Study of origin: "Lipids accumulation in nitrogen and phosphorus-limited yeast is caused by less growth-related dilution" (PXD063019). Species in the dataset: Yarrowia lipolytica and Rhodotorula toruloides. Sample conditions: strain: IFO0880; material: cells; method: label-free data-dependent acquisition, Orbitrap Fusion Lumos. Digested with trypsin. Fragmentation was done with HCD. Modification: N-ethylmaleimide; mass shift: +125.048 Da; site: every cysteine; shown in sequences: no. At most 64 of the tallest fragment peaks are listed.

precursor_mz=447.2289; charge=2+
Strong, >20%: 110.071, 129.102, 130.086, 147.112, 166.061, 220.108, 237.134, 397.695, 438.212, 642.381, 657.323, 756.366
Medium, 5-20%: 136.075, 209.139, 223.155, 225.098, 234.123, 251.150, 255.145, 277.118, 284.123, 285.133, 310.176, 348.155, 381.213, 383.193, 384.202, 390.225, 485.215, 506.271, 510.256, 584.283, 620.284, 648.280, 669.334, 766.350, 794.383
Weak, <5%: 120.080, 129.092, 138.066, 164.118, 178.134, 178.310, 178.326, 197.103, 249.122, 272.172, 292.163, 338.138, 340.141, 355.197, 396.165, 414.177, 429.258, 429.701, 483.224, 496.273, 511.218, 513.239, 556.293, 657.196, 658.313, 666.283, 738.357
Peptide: VHFEAYK
ID confidence: firm
Mods: none
Molecular formula: C43H60N10O11
Calculated mass: 892.4443 Da
Precursor error: -1.2 ppm
Cleavages seen: 6 of 6
Stretches of unproven order: none
Peak labels: {"110.071": "immonium H", "120.080": "immonium F", "129.102": "y1-H2O", "130.086": "y1-NH3", "136.075": "immonium Y", "147.112": "y1", "209.139": "a2", "237.134": "b2", "249.122": "internal FE-CO", "277.118": "internal FE", "285.133": "internal HF", "292.163": "y2-H2O", "310.176": "y2", "348.155": "internal FEA", "381.213": "y3", "384.202": "b3", "396.165": "internal HFE-H2O", "397.695": "y6²⁺", "414.177": "internal HFE", "485.215": "internal HFEA", "510.256": "y4", "511.218": "internal FEAY", "513.239": "b4", "584.283": "b5", "657.323": "y5", "794.383": "y6"}